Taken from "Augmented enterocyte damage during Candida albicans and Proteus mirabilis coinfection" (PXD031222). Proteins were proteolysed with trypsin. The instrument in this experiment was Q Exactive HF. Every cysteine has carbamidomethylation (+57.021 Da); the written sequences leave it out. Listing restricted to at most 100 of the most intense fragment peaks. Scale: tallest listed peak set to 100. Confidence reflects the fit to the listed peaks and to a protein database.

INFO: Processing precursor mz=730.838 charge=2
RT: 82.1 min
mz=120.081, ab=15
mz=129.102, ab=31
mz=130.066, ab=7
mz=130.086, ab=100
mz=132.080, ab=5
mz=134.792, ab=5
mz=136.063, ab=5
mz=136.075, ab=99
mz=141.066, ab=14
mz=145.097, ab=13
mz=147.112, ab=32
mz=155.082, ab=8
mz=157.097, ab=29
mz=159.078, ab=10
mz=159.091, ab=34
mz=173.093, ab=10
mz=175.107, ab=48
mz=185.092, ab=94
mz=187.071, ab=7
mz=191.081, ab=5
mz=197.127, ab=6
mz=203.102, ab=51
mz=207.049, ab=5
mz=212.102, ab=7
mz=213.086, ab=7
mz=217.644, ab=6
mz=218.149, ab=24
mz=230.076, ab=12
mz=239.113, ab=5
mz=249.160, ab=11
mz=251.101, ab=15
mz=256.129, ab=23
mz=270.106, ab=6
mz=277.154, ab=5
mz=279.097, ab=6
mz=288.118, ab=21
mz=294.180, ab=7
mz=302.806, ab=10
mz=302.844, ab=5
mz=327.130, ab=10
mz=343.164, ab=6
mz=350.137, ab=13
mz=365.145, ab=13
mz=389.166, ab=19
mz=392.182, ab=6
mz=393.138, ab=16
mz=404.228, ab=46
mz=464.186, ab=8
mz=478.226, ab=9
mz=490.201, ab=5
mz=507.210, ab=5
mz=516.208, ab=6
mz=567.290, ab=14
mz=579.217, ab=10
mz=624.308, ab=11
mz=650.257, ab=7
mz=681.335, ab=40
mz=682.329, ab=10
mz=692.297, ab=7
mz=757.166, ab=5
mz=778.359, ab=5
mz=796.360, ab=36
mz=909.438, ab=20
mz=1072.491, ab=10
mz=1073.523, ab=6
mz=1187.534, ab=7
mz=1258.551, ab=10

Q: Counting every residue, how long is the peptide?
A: It contains 13 residues.

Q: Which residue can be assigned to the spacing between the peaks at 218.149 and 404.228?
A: Difference 186.079, in line with tryptophan (W) (residue mass 186.079).

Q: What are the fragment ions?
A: y(1) (147.11) | y(2) (218.15) | y(3) (404.23) | y(4) (567.29) | y(5) (624.31) | y(6) (681.34) | y(7) (796.36) | y(8) (909.44) | y(10) (1187.53) | b(2) (203.10) | b(4) (389.17) | y(1)-H2O (129.10) | y(1)-NH3 (130.09) | b(2)-H2O (185.09) | b(3)-H2O (256.13) | a(2) (175.11) | int TA-CO (145.10) | int TA-H2O (155.08) | int AD-CO (159.08) | int TA (173.09) | int AD (187.07) | int DGG (230.08) | int YI-CO (249.16) | int DY-CO (251.10) | int TAD-H2O (270.11) | int YI (277.15) | int DY (279.10) | int TAD (288.12) | int DYI (392.18) | int DGGY (393.14) | int DYID (507.21) | immonium Y (136.08) | immonium W (159.09)

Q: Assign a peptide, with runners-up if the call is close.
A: TTADYIDGGYWAK
Probability correct: 0.99
Close rivals: none in contention

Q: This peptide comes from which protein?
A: Phosphoserine aminotransferase (serC, B4ET24, Proteus mirabilis), residues 92 to 104.

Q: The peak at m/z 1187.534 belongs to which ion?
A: The peak at m/z 1187.534 belongs to y(10), i.e. the last 10 residues (DYIDGGYWAK), charge 1+.

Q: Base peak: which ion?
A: m/z 130.086 represents y(1)-NH3, namely the last residue (K), charge 1+ after loss of ammonia.

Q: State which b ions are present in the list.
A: b2 and b4.